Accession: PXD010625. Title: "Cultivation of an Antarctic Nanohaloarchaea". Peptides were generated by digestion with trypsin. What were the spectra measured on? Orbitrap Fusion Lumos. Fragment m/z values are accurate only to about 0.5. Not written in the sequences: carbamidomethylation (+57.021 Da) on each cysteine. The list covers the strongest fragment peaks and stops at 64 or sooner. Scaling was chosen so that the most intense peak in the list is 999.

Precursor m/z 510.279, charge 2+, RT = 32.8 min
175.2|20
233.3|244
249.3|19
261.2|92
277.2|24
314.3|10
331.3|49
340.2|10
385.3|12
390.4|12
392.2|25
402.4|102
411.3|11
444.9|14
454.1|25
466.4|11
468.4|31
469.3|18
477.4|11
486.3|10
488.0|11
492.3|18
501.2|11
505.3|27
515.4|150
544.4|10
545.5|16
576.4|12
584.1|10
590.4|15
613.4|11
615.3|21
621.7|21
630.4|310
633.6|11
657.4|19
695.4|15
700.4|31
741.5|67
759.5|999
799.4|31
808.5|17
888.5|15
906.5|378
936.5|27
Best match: LFEDLAGVR 99%
Modifications: none; Molecular formula: C46H74N12O14; Monoisotopic mass: 1018.5447 Da; Neutral mass: 1018.543 Da; Residues the ladder does not order: G7-V8
Peaks accounted for:
175.2|20 y1
233.3|244 a2
249.3|19 ?
261.2|92 b2
277.2|24 ?
314.3|10 ?
331.3|49 y3
340.2|10 ?
385.3|12 ?
390.4|12 ?
392.2|25 ?
402.4|102 y4
411.3|11 ?
444.9|14 ?
454.1|25 y8++
466.4|11 ?
468.4|31 ?
469.3|18 ?
477.4|11 ?
486.3|10 ?
488.0|11 ?
492.3|18 ?
501.2|11 ?
505.3|27 b4
515.4|150 y5
544.4|10 ?
545.5|16 ?
576.4|12 ?
584.1|10 ?
590.4|15 ?
613.4|11 ?
615.3|21 ?
621.7|21 ?
630.4|310 y6
633.6|11 ?
657.4|19 ?
695.4|15 ?
700.4|31 ?
741.5|67 y7-H2O
759.5|999 y7
799.4|31 ?
808.5|17 ?
888.5|15 ?
906.5|378 y8
936.5|27 ?